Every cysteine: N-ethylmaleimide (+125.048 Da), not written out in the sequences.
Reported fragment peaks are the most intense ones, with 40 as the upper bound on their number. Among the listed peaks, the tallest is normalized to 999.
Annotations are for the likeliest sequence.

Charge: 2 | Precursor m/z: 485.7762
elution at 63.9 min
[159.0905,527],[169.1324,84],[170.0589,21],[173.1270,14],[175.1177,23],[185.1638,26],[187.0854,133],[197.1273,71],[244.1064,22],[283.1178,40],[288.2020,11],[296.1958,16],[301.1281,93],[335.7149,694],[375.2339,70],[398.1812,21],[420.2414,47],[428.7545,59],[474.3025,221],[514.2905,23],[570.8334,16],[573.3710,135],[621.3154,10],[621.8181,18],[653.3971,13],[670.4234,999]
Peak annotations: 175.1177 [y1 +R], 288.2020 [y2 +L], 375.2339 [y3 +S], 474.3025 [y4 +V], 573.3710 [y5 +V], 670.4234 [y6 +P], 335.7149 [y6^2], 428.7545 [y7^2 +W], 301.1281 [b3 +GGW], 398.1812 [b4 +P], 653.3971 [y6-17], 420.2414 [y7-17^2], 283.1178 [b3-18], 169.1324 [internal PV-28], 197.1273 [internal PV], 244.1064 [internal GW], 296.1958 [internal PVV], 159.0905 [immonium W]
Candidate: GGWPVVSLR
Estimated confidence: 0.99
Chemical formula: C45H71N13O11 | Share of listed intensity explained: 92% | Residues the ladder does not order: none

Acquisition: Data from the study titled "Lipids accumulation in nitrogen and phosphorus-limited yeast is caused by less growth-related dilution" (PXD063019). The study's record names Yarrowia lipolytica and Rhodotorula toruloides. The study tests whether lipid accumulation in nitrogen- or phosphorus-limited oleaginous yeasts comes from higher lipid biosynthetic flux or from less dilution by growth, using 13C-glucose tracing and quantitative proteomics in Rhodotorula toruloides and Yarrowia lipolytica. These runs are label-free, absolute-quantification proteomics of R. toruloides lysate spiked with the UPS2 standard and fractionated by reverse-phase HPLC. Sample details: strain: IFO0880; material: cells; method: label-free data-dependent acquisition, Orbitrap Fusion Lumos. The proteins underwent trypsin digestion. Acquired with HCD fragmentation.